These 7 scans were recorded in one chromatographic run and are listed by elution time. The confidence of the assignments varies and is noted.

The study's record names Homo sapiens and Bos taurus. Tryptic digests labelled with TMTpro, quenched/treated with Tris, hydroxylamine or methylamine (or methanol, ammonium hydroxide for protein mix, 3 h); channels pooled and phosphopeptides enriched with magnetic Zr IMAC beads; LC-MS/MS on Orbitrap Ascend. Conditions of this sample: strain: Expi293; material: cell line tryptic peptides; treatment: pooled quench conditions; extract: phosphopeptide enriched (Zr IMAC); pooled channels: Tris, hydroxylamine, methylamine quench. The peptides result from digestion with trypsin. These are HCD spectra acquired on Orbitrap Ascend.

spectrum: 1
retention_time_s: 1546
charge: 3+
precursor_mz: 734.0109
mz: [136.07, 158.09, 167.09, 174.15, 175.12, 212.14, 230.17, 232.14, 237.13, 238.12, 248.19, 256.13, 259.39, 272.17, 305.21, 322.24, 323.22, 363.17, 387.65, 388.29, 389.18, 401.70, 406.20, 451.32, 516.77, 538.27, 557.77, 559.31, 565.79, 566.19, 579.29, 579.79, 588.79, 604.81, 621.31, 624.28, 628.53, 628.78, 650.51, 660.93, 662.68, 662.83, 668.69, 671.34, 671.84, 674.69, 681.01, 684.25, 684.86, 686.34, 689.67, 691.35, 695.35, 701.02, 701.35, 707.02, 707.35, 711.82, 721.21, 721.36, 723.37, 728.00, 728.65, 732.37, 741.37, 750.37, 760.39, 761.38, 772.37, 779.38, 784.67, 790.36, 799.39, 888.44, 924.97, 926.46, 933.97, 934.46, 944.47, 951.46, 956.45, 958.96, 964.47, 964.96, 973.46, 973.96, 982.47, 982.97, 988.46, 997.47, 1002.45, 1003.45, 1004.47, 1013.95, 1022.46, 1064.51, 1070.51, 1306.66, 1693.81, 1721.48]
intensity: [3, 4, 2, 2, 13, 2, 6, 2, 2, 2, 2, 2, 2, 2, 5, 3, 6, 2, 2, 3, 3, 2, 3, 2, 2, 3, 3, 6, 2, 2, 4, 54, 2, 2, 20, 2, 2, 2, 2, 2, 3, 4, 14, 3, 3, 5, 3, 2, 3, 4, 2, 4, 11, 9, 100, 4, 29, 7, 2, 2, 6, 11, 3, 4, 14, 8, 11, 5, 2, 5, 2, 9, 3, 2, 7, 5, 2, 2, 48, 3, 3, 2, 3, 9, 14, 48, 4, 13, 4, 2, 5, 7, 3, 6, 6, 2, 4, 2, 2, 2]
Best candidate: (+304.21)-GGSDGTPRGS(+79.97)PSPASVSSGR [fairly high, 90%]
Molecular formula: C79[13C]7H144N27[15N]2O36P
Matched intensity: 48%
Backbone bonds with an ion: 8 of 19
Neutral mass: 2199.011 Da
Fragment ions: 175.12: y1+ +R | 232.14: y2+ +G | 406.20: y4+ +SS | 760.39: y8+ | 944.47: y10+ +PS | 790.36: y16++ | 621.31: b4+ | 779.38: b6+ +GT | 516.77: b8++ +PR | 628.78: b10++ +GS(+79.97) | 158.09: y1-NH3+ | 389.18: y4-NH3+ | 926.46: y10-H2O+ | 1070.51: y12-H3PO4+ | 741.37: y16-H3PO4++ | 579.79: b10-H3PO4++ | 671.84: b12-H3PO4++ | 711.82: b12-H2O++ | 799.39: b15-H3PO4++ | 964.47: b19-H3PO4++ | 701.35: precursor-H3PO4+++ | 728.00: precursor-H2O+++ | 238.12: internal-GTP-H2O | 256.13: internal-GTP | 305.21: cleaved tag

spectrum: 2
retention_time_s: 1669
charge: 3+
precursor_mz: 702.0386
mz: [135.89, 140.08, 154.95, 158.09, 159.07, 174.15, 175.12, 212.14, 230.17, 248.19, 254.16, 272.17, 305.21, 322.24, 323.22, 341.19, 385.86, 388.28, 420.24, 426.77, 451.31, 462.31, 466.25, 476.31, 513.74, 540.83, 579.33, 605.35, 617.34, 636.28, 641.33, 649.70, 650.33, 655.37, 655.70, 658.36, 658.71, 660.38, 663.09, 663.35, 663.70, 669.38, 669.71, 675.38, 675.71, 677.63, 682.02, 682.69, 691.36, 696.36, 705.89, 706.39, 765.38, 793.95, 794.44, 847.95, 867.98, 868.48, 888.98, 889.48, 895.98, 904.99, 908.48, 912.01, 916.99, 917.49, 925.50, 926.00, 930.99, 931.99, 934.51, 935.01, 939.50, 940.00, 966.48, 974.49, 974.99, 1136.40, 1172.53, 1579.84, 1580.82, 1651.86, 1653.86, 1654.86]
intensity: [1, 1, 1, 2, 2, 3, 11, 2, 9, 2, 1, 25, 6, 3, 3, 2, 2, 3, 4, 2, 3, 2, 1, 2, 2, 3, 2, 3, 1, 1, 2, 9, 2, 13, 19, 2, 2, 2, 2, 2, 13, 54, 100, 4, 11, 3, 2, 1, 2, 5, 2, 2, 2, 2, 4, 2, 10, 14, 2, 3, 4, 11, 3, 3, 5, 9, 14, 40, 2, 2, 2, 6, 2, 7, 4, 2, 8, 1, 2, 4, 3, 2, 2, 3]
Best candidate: (+304.21)-DK(+304.21)VEENSVRS(+79.97)PR [high, 98%]
Molecular formula: C73[13C]14H149N22[15N]4O31P
Matched intensity: 47%
Backbone bonds with an ion: 8 of 11
Neutral mass: 2103.094 Da
Fragment ions: 175.12: y1+ +R | 272.17: y2+ +P | 420.24: b1+ +(+304.21)-D | 426.77: b2++ +K(+304.21) | 476.31: b3++ +V | 540.83: b4++ +E | 605.35: b5++ +E | 705.89: b7++ +NS | 158.09: y1-NH3+ | 254.16: y2-H2O+ | 341.19: y3-H3PO4+ | 793.95: y11-H3PO4++ | 867.98: b10-H3PO4++ | 669.38: precursor-H3PO4+++ | 696.36: precursor-NH3+++ | 305.21: cleaved tag | 669.71: precursor-H3PO4+++ M+1 | 706.39: b7++ M+1 | 868.48: b10-H3PO4++ M+1

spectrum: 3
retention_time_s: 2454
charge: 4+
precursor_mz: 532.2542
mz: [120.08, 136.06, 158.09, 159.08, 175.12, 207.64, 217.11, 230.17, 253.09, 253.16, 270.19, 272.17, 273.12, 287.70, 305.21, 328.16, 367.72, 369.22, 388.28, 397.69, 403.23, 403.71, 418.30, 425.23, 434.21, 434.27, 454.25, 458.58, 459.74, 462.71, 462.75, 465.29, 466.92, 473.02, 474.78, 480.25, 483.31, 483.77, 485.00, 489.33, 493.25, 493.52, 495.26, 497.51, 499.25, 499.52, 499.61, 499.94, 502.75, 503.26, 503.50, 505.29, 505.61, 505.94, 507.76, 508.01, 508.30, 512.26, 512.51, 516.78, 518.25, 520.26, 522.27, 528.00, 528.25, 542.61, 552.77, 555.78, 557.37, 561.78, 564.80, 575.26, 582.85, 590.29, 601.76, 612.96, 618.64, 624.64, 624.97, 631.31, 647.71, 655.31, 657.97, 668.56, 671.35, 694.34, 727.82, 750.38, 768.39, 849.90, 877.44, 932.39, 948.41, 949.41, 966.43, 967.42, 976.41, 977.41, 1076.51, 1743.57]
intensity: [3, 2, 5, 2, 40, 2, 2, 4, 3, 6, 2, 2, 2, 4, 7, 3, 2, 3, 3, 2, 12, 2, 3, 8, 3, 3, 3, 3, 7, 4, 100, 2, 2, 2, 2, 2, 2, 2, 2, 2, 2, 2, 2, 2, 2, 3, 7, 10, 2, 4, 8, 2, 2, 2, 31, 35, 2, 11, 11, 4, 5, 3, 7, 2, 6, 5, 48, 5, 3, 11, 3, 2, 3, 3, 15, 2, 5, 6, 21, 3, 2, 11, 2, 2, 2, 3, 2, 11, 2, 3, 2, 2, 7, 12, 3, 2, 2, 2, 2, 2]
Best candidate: (+304.21)-LRC(+57.02)DS(+79.97)ADLRHDIDR [high, 99%]
Molecular formula: C77[13C]7H142N27[15N]2O31PS
Matched intensity: 58%
Backbone bonds with an ion: 11 of 13
Neutral mass: 2124.988 Da
Fragment ions: 175.12: y1+ +R | 403.23: y3+ +ID | 518.25: y4+ +D | 655.31: y5+ +H | 328.16: y5++ | 462.75: y7++ +LR | 520.26: y8++ +D | 555.78: y9++ +A | 418.30: b1+ +(+304.21)-L | 287.70: b2++ +R | 367.72: b3++ +C(+57.02) | 425.23: b4++ +D | 601.76: b7++ +S(+79.97)AD | 575.26: b11+++ | 158.09: y1-NH3+ | 273.12: y2-NH3+ | 397.69: y6-NH3++ | 590.29: y10-H3PO4++ | 727.82: y12-H3PO4++ | 557.37: b2-NH3+ | 459.74: b5-H3PO4++ | 495.26: b6-H3PO4++ | 552.77: b7-H3PO4++ | 507.76: precursor-H3PO4++++ | 253.09: internal-HD | 270.19: internal-LR | 522.27: internal-DLRH | 305.21: cleaved tag | 508.01: precursor-H3PO4++++ M+1

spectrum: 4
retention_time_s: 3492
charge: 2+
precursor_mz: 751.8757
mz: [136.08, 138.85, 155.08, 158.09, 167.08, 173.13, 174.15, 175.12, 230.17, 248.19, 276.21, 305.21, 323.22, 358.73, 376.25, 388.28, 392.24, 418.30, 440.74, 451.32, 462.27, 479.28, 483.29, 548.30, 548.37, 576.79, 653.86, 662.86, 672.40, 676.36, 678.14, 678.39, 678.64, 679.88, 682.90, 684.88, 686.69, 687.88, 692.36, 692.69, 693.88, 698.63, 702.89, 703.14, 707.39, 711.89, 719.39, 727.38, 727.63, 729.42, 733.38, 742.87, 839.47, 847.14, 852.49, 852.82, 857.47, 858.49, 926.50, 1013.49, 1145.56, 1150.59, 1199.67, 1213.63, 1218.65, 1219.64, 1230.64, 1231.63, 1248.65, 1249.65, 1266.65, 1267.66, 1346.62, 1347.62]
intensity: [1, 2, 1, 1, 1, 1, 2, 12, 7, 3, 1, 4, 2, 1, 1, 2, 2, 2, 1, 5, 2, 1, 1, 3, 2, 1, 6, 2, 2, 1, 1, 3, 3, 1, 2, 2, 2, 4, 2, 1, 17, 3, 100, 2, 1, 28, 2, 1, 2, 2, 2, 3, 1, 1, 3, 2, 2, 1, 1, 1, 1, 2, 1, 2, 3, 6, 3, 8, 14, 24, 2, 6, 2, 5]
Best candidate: (+304.21)-SSS(+79.97)QGPLSSIR [high, 98%]
Molecular formula: C53[13C]7H105N16[15N]2O24P
Matched intensity: 41%
Backbone bonds with an ion: 7 of 10
Neutral mass: 1501.737 Da
Fragment ions: 175.12: y1+ +R | 462.27: y4+ +SSI | 672.40: y6+ +PL | 729.42: y7+ +G | 857.47: y8+ +Q | 392.24: b1+ +(+304.21)-S | 479.28: b2+ +S | 158.09: y1-NH3+ | 839.47: y8-H2O+ | 926.50: y9-H3PO4+ | 548.30: b3-H3PO4+ | 676.36: b4-H3PO4+ | 733.38: b5-H3PO4+ | 1230.64: b10-H3PO4+ | 702.89: precursor-H3PO4++ | 742.87: precursor-H2O++ | 305.21: cleaved tag

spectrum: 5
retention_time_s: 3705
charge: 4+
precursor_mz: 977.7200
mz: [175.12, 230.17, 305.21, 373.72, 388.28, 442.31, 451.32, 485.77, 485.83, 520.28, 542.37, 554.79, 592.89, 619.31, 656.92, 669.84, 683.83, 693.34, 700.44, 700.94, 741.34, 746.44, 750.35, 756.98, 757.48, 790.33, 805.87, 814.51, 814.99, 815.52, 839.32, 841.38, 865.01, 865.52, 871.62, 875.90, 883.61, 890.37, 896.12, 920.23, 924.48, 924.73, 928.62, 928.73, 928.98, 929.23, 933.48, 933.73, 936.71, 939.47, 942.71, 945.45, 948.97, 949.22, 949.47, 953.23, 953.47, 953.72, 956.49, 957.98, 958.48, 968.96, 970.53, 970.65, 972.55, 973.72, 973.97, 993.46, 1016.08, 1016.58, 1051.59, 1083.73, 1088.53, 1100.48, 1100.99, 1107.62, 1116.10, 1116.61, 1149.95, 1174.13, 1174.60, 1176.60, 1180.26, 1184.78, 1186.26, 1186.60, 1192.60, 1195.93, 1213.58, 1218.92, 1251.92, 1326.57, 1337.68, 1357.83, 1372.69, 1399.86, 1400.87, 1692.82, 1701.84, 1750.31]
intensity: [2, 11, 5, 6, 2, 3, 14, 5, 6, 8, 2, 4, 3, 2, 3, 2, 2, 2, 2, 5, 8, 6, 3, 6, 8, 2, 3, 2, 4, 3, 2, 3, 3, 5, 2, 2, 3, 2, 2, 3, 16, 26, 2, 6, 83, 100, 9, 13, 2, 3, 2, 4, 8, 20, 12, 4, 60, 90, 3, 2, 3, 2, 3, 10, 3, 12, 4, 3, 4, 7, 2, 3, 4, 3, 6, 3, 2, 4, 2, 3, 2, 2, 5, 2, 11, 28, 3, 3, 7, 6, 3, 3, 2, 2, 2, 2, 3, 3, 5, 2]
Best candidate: (+304.21)-GLRDSHS(+79.97)S(+79.97)EEDEASSQTDLSQTISK(+304.21)K(+304.21) [fairly high, 90%]
Molecular formula: C137[13C]21H264N38[15N]6O65P2
Matched intensity: 18%
Backbone bonds with an ion: 15 of 25
Neutral mass: 3906.851 Da
Fragment ions: 451.32: y1+ +K(+304.21) | 883.61: y2+ +K(+304.21) | 442.31: y2++ | 970.65: y3+ +S | 485.83: y3++ | 1083.73: y4+ +I | 542.37: y4++ | 1184.78: y5+ +T | 592.89: y5++ | 656.92: y6++ +Q | 1399.86: y7+ +S | 700.44: y7++ | 756.98: y8++ +L | 865.01: y10++ +TD | 972.55: y12++ +SQ | 1016.08: y13++ +S | 1051.59: y14++ +A | 1116.10: y15++ +E | 746.44: b4+ | 373.72: b4++ | 970.53: b6+ +SH | 485.77: b6++ | 839.32: b11++ | 520.28: b7-H3PO4++ | 790.33: b11-H3PO4++ | 890.37: b13-H3PO4++ | 953.23: precursor-H3PO4++++ | 305.21: cleaved tag | 757.48: y8++ M+1 | 865.52: y10++ M+1 | 1016.58: y13++ M+1 | 1116.61: y15++ M+1 | 1400.87: y7+ M+1

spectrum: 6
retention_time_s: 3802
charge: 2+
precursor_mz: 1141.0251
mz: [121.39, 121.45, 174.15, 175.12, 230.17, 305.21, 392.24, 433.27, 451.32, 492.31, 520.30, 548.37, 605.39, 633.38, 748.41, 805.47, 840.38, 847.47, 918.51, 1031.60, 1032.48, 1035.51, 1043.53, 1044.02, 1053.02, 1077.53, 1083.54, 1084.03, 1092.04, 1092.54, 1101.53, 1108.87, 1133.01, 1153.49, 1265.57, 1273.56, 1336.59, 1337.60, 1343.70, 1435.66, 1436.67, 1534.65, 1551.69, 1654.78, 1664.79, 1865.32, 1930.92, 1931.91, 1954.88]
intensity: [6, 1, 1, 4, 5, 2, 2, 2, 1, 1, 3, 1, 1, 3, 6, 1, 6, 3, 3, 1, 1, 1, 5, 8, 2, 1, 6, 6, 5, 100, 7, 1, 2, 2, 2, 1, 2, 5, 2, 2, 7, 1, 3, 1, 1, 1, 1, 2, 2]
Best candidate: (+304.21)-SQIDVALS(+79.97)QDSTYQGER [high, 98%]
Molecular formula: C86[13C]7H151N24[15N]2O38P
Matched intensity: 21%
Backbone bonds with an ion: 9 of 16
Neutral mass: 2280.036 Da
Fragment ions: 175.12: y1+ +R | 840.38: y7+ | 392.24: b1+ +(+304.21)-S | 520.30: b2+ +Q | 633.38: b3+ +I | 748.41: b4+ +D | 847.47: b5+ +V | 918.51: b6+ +A | 1031.60: b7+ +L | 1265.57: y11-H3PO4+ | 1336.59: y12-H3PO4+ | 1435.66: y13-H3PO4+ | 1343.70: b10-H3PO4+ | 492.31: a2+ | 605.39: a3+ | 1092.04: precursor-H3PO4++ | 305.21: cleaved tag

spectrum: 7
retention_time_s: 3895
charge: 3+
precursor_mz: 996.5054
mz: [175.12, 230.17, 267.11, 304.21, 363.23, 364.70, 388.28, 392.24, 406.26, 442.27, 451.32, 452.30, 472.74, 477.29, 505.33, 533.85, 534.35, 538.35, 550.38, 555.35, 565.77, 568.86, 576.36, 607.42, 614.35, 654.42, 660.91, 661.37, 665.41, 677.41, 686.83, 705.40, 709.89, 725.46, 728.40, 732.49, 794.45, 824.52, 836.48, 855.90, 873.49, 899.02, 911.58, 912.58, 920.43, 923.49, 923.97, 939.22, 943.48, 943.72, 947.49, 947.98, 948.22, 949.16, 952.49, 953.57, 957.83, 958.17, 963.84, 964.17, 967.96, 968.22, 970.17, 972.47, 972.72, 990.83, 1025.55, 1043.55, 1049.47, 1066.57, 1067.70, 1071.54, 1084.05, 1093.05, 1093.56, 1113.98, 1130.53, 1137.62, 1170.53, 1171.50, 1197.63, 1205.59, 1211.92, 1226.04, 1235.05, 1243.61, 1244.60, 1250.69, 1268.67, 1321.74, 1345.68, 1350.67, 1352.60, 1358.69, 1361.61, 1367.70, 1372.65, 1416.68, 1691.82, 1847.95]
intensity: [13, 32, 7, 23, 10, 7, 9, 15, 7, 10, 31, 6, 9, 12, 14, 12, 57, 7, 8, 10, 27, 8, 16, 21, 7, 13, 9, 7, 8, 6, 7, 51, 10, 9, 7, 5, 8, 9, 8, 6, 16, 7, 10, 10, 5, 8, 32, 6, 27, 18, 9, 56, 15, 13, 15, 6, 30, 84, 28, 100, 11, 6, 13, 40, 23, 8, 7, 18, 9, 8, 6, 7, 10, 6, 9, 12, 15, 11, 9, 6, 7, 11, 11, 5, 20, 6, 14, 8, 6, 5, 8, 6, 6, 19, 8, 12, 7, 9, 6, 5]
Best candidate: (+304.21)-SLAEPATS(+79.97)PGGNAEALATEGGDK(+304.21)R [medium, 80%] or (+304.21)-SLAEPAT(+79.97)SPGGNAEALATEGGDK(+304.21)R [very low, 10%]
Localization is not certain.
Neutral mass: 2986.494 Da
Fragment ions (first sequence): 175.12: y1+ +R | 607.42: y2+ +K(+304.21) | 304.21: y2++ | 836.48: y5+ +GGD | 1066.57: y7+ +TE | 1137.62: y8+ +A | 1250.69: y9+ +L | 1321.74: y10+ +A | 661.37: y10++ | 923.97: y16++ | 392.24: b1+ +(+304.21)-S | 505.33: b2+ +L | 576.36: b3+ +A | 705.40: b4+ +E | 873.49: b6+ +PA | 1093.05: y20-H3PO4++ | 1043.55: b8-H3PO4+ | 1197.63: b10-H3PO4+ | 677.41: a4+ | 963.84: precursor-H3PO4+++ | 990.83: precursor-NH3+++ | 1093.56: y20-H3PO4++ M+1